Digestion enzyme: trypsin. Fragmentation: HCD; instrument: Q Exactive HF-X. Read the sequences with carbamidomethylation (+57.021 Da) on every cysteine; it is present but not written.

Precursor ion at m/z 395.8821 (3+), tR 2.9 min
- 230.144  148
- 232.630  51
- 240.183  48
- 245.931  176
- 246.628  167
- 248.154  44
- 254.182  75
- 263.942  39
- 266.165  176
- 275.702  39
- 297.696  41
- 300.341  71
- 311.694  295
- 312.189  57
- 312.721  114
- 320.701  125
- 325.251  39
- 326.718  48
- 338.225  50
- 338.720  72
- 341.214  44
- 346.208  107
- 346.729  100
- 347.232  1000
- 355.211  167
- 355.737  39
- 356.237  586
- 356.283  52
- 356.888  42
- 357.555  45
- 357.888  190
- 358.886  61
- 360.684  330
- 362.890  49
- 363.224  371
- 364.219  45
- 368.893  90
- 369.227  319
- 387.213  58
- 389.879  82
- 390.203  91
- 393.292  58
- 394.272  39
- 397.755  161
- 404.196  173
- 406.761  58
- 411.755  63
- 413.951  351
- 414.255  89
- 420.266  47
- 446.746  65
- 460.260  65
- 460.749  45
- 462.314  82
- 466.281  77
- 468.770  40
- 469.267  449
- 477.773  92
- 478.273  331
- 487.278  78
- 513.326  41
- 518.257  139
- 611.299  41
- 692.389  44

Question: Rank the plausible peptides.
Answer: R(+6)R(+6)S(ph)LDSIDK(+4) (0.90); or R(+6)R(+6)S(ph)LDSLDK(+4) (0.05)
Mass alone cannot separate the I and L versions.

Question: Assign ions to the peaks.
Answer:
- b3 2+, 246.63
- y2-H2O, 248.15
- b4-H3PO4 2+, 254.18
- y2, 266.17
- b5-H3PO4 2+, 311.69
- b2, 325.25
- b6-H3PO4 2+, 355.21
- b5 2+, 360.68
- precursor-H3PO4 3+, 363.22
- precursor-H2O 3+, 389.88
- precursor-NH3 3+, 390.20
- b3-H3PO4, 394.27
- b6 2+, 404.20
- b7-H3PO4 2+, 411.76
- y4, 466.28
- b8-H3PO4 2+, 469.27
- b8 2+, 518.26

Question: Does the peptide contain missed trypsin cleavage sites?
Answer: No missed cleavages.